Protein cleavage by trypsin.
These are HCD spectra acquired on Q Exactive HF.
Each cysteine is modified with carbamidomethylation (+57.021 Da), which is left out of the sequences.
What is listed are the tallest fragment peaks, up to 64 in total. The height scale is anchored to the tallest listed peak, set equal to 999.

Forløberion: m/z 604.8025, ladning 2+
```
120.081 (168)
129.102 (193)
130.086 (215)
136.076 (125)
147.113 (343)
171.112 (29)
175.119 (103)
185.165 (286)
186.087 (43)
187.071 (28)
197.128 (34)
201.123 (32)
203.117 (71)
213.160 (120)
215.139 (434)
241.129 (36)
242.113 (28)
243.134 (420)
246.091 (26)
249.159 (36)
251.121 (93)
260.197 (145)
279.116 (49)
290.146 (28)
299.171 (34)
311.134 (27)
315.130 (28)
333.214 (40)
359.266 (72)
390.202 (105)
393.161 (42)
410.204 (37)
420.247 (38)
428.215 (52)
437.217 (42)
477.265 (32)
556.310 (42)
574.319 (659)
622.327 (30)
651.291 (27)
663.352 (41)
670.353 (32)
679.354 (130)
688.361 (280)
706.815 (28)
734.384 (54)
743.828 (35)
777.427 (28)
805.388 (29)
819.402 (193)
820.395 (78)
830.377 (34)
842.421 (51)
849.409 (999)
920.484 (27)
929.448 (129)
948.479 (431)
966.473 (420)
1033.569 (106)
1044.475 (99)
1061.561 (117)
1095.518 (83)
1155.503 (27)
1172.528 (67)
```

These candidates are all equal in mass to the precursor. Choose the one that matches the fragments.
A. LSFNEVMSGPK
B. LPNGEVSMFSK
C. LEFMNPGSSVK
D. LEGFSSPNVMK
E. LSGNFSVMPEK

C, that is, LEFMNPGSSVK. Matches (b and y ions) = 3 for A, 2 for B, 12 for C, 4 for D and 3 for E.

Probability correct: 0.99
Peak labels:
- 120.081: imm. F
- 129.102: y1-H2O
- 130.086: y1-NH3
- 147.113: y1
- 215.139: a2
- 242.113: int. PGS
- 243.134: b2
- 246.091: int. MN
- 251.121: int. FM-CO
- 279.116: int. FM
- 333.214: y3
- 390.202: b3
- 393.161: int. FMN
- 410.204: y8^2
- 420.247: y4
- 428.215: int. PGSSV
- 477.265: y5
- 556.310: y6-H2O
- 574.319: y6
- 670.353: y7-H2O
- 688.361: y7
- 819.402: y8
- 966.473: y9
- 1044.475: b10-H2O
- 1095.518: y10